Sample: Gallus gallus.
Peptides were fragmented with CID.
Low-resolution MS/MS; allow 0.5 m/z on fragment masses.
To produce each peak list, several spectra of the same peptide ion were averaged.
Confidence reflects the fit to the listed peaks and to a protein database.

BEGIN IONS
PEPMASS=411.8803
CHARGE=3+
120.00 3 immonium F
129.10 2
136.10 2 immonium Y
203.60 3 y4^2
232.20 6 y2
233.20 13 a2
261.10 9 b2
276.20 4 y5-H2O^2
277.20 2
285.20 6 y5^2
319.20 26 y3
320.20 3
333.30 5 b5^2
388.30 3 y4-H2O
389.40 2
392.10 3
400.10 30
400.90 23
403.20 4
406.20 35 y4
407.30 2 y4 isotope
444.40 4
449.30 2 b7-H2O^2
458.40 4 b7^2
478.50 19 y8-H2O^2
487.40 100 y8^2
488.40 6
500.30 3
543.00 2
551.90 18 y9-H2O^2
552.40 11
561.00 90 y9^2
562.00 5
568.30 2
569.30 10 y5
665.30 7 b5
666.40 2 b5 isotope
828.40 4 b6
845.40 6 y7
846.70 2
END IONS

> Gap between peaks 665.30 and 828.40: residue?
They sit 163.10 apart, and that matches tyrosine (Y) (residue mass 163.06).

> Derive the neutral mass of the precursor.
From (m/z − 1.00728) × 3 we get 1232.619 Da.

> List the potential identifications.
1) LFKFEYSSGR - 99%

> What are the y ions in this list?
y2, y3, y4, y5, y7, y8 and y9.

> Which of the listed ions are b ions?
b2, b5, b6 and b7.

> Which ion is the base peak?
m/z 487.40: y8^2, the last 8 residues (KFEYSSGR), charge 2+.

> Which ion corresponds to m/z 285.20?
m/z 285.20 is labelled y5^2, which refers to the last 5 residues (YSSGR), charge 2+.